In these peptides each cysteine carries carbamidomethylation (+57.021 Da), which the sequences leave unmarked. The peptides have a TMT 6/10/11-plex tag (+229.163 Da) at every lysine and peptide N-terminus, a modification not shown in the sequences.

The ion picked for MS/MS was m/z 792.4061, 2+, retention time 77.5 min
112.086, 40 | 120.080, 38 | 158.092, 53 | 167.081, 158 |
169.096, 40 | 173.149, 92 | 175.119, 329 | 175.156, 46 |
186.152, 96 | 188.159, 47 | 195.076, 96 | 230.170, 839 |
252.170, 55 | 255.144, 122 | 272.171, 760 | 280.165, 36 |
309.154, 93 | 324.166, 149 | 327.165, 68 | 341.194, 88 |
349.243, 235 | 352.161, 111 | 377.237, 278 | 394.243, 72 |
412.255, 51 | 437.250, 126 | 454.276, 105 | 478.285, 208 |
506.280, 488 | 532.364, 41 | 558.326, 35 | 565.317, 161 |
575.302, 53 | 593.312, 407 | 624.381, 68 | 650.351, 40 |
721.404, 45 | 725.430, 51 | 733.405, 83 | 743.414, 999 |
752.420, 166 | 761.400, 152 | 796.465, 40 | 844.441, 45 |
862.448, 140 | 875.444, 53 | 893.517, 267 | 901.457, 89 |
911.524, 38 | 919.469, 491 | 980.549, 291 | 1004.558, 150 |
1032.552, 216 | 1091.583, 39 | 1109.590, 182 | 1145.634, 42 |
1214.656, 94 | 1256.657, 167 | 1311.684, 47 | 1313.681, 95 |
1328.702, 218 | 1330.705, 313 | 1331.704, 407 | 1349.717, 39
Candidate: FESPATGILS(+79.97)PR
Assignment confidence: high, 99%
Molecular formula: C65[13C]4H112N16[15N]O23P
Theoretical neutral mass: 1582.7959 Da
Mass error: +1.1 ppm
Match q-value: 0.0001
Source protein: E3 SUMO-protein ligase RanBP2 (RANBP2, P49792)
Observed mass: 1582.798 Da
Matched peaks:
112.086, 40 immonium R-NH3 | 120.080, 38 immonium F | 158.092, 53 y1-NH3+ | 167.081, 158 n/a |
169.096, 40 internal-PA | 173.149, 92 n/a | 175.119, 329 y1+ | 175.156, 46 n/a |
186.152, 96 n/a | 188.159, 47 n/a | 195.076, 96 n/a | 230.170, 839 whole tag |
252.170, 55 n/a | 255.144, 122 y2-NH3+ | 272.171, 760 y2+ | 280.165, 36 n/a |
309.154, 93 n/a | 324.166, 149 n/a | 327.165, 68 internal-PATG | 341.194, 88 y3-H3PO4+ |
349.243, 235 a1+ | 352.161, 111 n/a | 377.237, 278 b1+ | 394.243, 72 n/a |
412.255, 51 n/a | 437.250, 126 n/a | 454.276, 105 y4-H3PO4+ | 478.285, 208 a2+ |
506.280, 488 b2+ | 532.364, 41 n/a | 558.326, 35 n/a | 565.317, 161 a3+ |
575.302, 53 b3-H2O+ | 593.312, 407 b3+ | 624.381, 68 y6-H3PO4+ | 650.351, 40 n/a |
721.404, 45 n/a | 725.430, 51 y7-H3PO4+ | 733.405, 83 a5+ | 743.414, 999 prec-H3PO4++ |
752.420, 166 n/a | 761.400, 152 b5+ | 796.465, 40 y8-H3PO4+ | 844.441, 45 b6-H2O+ |
862.448, 140 b6+ | 875.444, 53 n/a | 893.517, 267 y9-H3PO4+ | 901.457, 89 b7-H2O+ |
911.524, 38 n/a | 919.469, 491 b7+ | 980.549, 291 y10-H3PO4+ | 1004.558, 150 a8+ |
1032.552, 216 b8+ | 1091.583, 39 n/a | 1109.590, 182 y11-H3PO4+ | 1145.634, 42 b9+ |
1214.656, 94 b10-H3PO4+ | 1256.657, 167 n/a | 1311.684, 47 n/a | 1313.681, 95 n/a |
1328.702, 218 n/a | 1330.705, 313 n/a | 1331.704, 407 n/a | 1349.717, 39 n/a

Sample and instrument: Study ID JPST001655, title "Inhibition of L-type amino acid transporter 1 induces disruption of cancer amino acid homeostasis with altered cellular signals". The sample is from Homo sapiens. Digestion enzyme: trypsin. Spectrometer: Q Exactive.